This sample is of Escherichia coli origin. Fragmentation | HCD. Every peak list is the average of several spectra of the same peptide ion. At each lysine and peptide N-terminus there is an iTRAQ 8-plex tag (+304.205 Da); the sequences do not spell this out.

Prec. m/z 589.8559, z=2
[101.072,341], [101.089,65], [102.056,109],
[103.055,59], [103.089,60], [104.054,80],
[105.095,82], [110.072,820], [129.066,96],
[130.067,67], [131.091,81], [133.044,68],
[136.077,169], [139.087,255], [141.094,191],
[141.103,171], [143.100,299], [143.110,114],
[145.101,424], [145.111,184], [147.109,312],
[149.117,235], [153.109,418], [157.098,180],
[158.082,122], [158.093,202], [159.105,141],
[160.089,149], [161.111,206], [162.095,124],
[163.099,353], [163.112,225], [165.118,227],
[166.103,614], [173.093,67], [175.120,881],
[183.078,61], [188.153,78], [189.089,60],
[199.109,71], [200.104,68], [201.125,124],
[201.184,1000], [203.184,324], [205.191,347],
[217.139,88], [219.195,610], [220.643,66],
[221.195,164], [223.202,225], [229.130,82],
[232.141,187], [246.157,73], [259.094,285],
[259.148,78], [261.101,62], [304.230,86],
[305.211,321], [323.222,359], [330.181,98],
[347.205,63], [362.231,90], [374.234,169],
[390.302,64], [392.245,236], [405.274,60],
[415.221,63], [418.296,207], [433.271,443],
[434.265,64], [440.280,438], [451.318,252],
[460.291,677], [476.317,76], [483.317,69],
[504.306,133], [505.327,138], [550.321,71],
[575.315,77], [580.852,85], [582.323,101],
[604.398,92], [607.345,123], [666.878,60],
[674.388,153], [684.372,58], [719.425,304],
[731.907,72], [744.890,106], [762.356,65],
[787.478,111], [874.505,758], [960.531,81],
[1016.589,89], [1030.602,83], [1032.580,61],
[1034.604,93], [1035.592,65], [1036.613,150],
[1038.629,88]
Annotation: 175.120 y1 | 246.157 y2 | 347.205 y3 | 460.291 y4 | 575.315 y5 | 674.388 y6 | 787.478 y7 | 392.245 b1 | 505.327 b2 | 604.398 b3 | 719.425 b4 | 158.093 y1-NH3 | 229.130 y2-NH3 | 330.181 y3-NH3 | 580.852 p-H2O²⁺ | 305.211 tag ion
Top hit: SIVDITAR
Estimated confidence: 0.99
Molecular formula: C44[13C]7H91N14[15N]O16
Theoretical neutral mass: 1177.6973 Da
Share of listed intensity explained: 19%
Cleavages seen: 7 of 7
Protein: Prophage integrase IntZ (intZ, P76542)
Protein positions: 144-151
Organism: Escherichia coli
Residues the ladder does not order: none